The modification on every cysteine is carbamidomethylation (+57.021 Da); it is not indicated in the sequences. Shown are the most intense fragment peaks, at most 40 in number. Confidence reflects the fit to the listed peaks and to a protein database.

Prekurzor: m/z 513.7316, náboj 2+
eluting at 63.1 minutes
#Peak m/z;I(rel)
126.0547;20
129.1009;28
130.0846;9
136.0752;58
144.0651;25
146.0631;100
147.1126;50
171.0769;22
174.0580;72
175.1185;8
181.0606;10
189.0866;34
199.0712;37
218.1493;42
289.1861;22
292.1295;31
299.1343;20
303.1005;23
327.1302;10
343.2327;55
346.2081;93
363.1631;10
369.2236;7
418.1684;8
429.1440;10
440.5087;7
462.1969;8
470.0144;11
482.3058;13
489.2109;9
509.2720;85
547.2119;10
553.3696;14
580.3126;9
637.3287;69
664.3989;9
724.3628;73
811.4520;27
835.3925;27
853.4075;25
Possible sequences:
  [+42.0106]-MESGAYGAAK (0.99)
Calculated mass: 1025.4488 Da; Explained intensity: 70%; Backbone bonds with an ion: 9 of 9; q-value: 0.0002; Source protein: Synaptogyrin-2 (SYNGR2, O43760); Protein's organism: Homo sapiens; Observed mass: 1025.449 Da
Matched peaks:
mz,ion
129.10,y1-H2O
130.08,y1-NH3
136.08,Imm-Y
146.06,a1
147.11,y1
174.06,b1
218.15,y2
289.19,y3
292.13,int. GAY
303.10,b2
346.21,y4
363.16,int. AYGA
429.14,b4-H2O
509.27,y5
580.31,y6
637.33,y7
724.36,y8
835.39,y9-H2O
853.41,y9

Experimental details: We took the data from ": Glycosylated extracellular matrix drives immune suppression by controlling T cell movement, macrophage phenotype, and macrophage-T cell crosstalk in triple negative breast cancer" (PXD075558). The sample analysed here came from Homo sapiens. Proteins were cut into peptides with trypsin. Instrument | Q Exactive.